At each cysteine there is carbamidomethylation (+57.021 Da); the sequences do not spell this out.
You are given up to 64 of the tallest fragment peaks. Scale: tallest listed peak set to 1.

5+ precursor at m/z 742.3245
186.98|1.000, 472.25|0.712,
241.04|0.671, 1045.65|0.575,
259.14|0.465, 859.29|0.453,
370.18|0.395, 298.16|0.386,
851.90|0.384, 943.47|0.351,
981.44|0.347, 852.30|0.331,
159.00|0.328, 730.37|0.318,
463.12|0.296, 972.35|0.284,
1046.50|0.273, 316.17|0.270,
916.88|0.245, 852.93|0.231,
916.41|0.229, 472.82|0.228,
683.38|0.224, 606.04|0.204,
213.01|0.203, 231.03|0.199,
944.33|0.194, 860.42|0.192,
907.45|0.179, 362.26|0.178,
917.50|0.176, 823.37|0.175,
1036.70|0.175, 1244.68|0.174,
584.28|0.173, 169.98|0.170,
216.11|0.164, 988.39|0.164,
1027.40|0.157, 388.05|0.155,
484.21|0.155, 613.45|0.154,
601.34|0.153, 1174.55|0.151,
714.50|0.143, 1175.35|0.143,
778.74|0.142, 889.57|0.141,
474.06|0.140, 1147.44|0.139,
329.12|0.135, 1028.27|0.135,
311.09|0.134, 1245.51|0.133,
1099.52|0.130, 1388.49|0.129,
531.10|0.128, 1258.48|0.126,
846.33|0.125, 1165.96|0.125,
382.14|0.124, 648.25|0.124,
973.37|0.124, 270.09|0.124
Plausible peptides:
  KAEQGSEEEGEGEEEEEEGGESKADDPYAHLSKK | 99%
Modified residues: none; Chemical formula: C151H231N41O68; Error: -0.5 ppm; Intensity explained: 40%; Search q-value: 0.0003; Source protein: ATP-binding cassette sub-family F member 1 (ABCF1, Q8NE71)
Labelled peaks:
311.09	b3-H2O
329.12	b3
362.26	y3
472.25	y8++
584.28	b6-NH3
601.34	b6
683.38	y6
730.37	b7
823.37	y15++
846.33	y7
851.90	y16++
859.29	b8
860.42	b8 isotope
907.45	y17-H2O++ or y25+++
916.41	y17++
943.47	y8
944.33	y8 isotope
981.44	y18++
988.39	b9
1027.40	b10-H2O
1036.70	y28+++ or y19-H2O++
1045.65	y19++
1174.55	b11 or y21++
1244.68	y11
1245.51	y11 isotope

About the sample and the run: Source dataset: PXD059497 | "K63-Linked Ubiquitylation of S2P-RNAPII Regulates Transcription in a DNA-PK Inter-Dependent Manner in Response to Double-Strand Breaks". The biological source of the sample is Homo sapiens. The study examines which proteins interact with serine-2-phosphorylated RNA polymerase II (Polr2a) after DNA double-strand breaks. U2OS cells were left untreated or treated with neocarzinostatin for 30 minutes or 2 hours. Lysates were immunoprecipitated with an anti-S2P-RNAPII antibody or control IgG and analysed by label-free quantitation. Experimental condition: strain: U2OS; material: cell lysate immunoprecipitate; treatment: neocarzinostatin; time: 2 h; antibody: control IgG; extract: immunoprecipitation, on-bead digestion. The proteins were cleaved with trypsin. Measured on Orbitrap Fusion Lumos (HCD). MS2 resolution: low (0.5 m/z tolerance).